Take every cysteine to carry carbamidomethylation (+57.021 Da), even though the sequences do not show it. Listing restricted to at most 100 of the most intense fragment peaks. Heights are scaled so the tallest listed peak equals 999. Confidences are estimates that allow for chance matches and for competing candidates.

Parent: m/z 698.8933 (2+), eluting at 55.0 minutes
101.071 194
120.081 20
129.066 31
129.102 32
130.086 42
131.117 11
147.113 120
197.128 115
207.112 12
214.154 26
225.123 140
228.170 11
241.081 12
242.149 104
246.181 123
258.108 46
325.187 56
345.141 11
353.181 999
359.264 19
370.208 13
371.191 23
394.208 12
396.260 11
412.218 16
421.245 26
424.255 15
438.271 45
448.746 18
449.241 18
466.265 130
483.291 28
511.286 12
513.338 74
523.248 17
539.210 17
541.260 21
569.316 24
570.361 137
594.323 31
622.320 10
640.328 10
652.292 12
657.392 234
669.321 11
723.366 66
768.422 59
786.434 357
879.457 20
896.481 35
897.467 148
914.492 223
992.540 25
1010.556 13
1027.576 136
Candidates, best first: {"QLQLQESGPGLVK": "high"}
PTMs: none
Precursor mass error: -0.1 ppm
Share of listed intensity explained: 88%
Backbone bonds with an ion: 10 of 12
Source protein: Immunoglobulin heavy variable 4-39 (IGHV4-39, P01824)
Organism: Homo sapiens
Observed mass: 1395.772 Da
Order not fixed by the main ion series: Q1-L2, P9-G10
Peaks accounted for:
y1 +K	147.113
y2 +V	246.181
y3 +L	359.264
y5 +PG	513.338
y6 +G	570.361
y7 +S	657.392
y8 +E	786.434
y9 +Q	914.492
y10 +L	1027.576
b2 +QL	242.149
b3 +Q	370.208
b4 +L	483.291
y1-H2O	129.102
y1-NH3	130.086
y2-H2O	228.170
y8-H2O	768.422
y9-H2O	896.481
y9-NH3	897.467
y9-H2O²⁺	448.746
y9-NH3²⁺	449.241
y10-NH3	1010.556
y11-H2O²⁺	569.316
b2-NH3	225.123
b3-NH3	353.181
b4-NH3	466.265
b5-NH3	594.323
b6-NH3	723.366
a1	101.071
a2	214.154
int(QE)	258.108
int(GPGL)	325.187
int(QES)	345.141
int(LQE)	371.191

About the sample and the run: The sample derives from Homo sapiens. Sample conditions: material: serum antibodies; extract: desmoglein affinity-purified (bound) fraction; method: LC-MS/MS, Q Exactive Plus. Fragmentation method: HCD.